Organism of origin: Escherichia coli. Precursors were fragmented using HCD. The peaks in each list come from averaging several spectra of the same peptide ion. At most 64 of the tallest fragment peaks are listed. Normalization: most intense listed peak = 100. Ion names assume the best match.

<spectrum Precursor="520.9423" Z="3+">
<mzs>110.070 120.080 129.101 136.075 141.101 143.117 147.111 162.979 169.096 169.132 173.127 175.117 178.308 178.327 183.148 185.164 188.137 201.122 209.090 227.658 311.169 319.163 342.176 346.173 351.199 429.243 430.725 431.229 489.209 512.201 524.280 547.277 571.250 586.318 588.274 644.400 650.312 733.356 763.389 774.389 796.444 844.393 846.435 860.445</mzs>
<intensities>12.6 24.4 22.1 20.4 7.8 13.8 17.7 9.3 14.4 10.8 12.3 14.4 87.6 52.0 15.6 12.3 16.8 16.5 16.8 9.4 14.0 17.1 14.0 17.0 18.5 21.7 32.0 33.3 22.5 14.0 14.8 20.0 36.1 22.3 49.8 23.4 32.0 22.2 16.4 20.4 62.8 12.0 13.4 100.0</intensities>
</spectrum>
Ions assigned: y1-H2O at 129.101, y1 at 147.111, b4 at 342.176, y7 2+ at 430.725, y7 2+ isotope at 431.229, b5 at 489.209, b6-CH4SO at 524.280, b6-NH3 at 571.250, y5-CH4SO at 586.318, b6 at 588.274, y5 at 650.312, y6 at 763.389, y7-CH4SO at 796.444, y7 at 860.445
Shortlist:
* GGNLM[Oxidation]VLPLDQM[Oxidation]LK, 99%
Chemical formula: C67H117N17O21S2
Share of listed intensity explained: 45%
Bond coverage: 7 of 13
Taxon: Escherichia coli